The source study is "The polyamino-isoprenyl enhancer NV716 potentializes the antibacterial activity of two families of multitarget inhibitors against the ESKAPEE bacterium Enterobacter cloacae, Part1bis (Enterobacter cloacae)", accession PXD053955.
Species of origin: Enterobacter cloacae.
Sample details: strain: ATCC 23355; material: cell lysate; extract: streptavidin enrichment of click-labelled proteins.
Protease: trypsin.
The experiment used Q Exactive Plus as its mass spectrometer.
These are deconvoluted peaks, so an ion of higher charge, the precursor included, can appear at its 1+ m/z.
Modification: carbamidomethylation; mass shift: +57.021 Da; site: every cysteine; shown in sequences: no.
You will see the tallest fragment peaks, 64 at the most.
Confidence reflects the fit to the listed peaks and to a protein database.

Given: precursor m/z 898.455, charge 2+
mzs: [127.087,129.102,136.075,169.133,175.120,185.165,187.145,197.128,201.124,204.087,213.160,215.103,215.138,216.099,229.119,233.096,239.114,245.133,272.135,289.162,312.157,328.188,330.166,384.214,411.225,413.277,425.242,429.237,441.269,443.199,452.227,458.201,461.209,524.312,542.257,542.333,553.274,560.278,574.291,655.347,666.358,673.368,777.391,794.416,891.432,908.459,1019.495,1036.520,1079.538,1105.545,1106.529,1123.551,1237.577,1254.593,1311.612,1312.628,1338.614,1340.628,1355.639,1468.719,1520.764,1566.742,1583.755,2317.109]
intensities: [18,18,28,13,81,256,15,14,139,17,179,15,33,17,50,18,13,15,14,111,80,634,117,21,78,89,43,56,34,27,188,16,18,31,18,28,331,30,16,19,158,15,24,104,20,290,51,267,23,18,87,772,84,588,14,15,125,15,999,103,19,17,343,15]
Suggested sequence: LVDITMSQNQLTYNR
Probability: 50%
Also possible: LVDITMSQNQITYNR - 50%
I/L variants: identical fragment masses.
Peaks accounted for, taking the likeliest candidate:
136.08 → Y immonium
175.12 → y1
185.17 → a2
187.15 → internal-IT-CO
197.13 → internal-IT-H2O
201.12 → internal-DI-CO
213.16 → b2
215.10 → internal-VD
215.14 → internal-IT
216.10 → internal-SQ
229.12 → internal-DI
233.10 → internal-TM
272.14 → y2-NH3
289.16 → y2
312.16 → internal-DIT-H2O
328.19 → b3
330.17 → internal-DIT
413.28 → a4
429.24 → internal-VDIT
441.27 → b4
452.23 → y3
458.20 → internal-SQNQ
461.21 → internal-DITM
524.31 → b5-H2O
553.27 → y4
655.35 → b6-H2O
666.36 → y5
777.39 → y6-NH3
794.42 → y6
891.43 → y7-NH3
908.46 → y7
1019.50 → y8-NH3
1036.52 → y8
1105.55 → y9-H2O
1106.53 → y9-NH3
1123.55 → y9
1254.59 → y10
1338.61 → y11-NH3
1355.64 → y11
1468.72 → y12
1583.76 → y13